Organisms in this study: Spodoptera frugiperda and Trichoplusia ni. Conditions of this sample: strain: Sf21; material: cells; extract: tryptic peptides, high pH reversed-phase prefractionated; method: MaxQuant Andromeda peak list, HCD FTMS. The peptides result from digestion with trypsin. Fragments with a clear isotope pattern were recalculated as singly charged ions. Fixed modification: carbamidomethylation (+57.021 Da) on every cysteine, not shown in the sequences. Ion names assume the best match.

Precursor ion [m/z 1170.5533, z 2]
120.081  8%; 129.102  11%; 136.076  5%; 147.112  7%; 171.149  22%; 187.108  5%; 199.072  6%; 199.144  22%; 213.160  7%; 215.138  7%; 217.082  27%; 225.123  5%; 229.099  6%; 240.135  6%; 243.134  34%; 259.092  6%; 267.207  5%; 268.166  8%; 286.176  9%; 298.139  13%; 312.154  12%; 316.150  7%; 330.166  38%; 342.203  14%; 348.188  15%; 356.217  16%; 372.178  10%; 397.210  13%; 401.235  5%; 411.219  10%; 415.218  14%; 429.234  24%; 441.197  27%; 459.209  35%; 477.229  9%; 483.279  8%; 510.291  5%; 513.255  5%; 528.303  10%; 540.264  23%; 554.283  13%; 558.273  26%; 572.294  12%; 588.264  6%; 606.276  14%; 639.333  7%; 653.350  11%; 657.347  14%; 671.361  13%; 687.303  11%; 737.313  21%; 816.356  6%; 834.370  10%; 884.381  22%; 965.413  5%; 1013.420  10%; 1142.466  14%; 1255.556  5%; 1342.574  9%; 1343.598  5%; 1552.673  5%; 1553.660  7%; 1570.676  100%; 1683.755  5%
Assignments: 147.112 -> y_1, 348.188 -> y_3, 477.229 -> y_4, 606.276 -> y_5, 737.313 -> y_6, 884.381 -> y_7, 1013.420 -> y_8, 1142.466 -> y_9, 1255.556 -> y_10, 1342.574 -> y_11, 1570.676 -> y_13, 1683.755 -> y_14, 199.144 -> b_2, 286.176 -> b_3, 415.218 -> b_4, 528.303 -> b_5, 657.347 -> b_6, 129.102 -> y_1-H2O, 588.264 -> y_5-H2O, 1552.673 -> y_13-H2O, 1553.660 -> y_13-NH3, 268.166 -> b_3-H2O, 397.210 -> b_4-H2O, 510.291 -> b_5-H2O, 639.333 -> b_6-H2O, 171.149 -> a_2, 187.108 -> internal-VS, 199.072 -> internal-SE-H2O, 215.138 -> internal-EL-CO, 217.082 -> internal-SE, 225.123 -> internal-EL-H2O, 229.099 -> internal-PM, 243.134 -> internal-EL, 259.092 -> internal-EE, 298.139 -> internal-VSE-H2O, 312.154 -> internal-SEL-H2O, 316.150 -> internal-VSE, 330.166 -> internal-SEL, 356.217 -> internal-LEL, 372.178 -> internal-ELE, 429.234 -> internal-VSEL, 459.209 -> internal-SELE, 687.303 -> internal-PMSIEE, 120.081 -> F immonium
Top candidate: VVSELELPMSIEEFMEESNK (0.99)
PTMs: none
Monoisotopic mass: 2339.0913 Da
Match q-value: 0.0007
Order taken from the database: P8-M9, S18-N19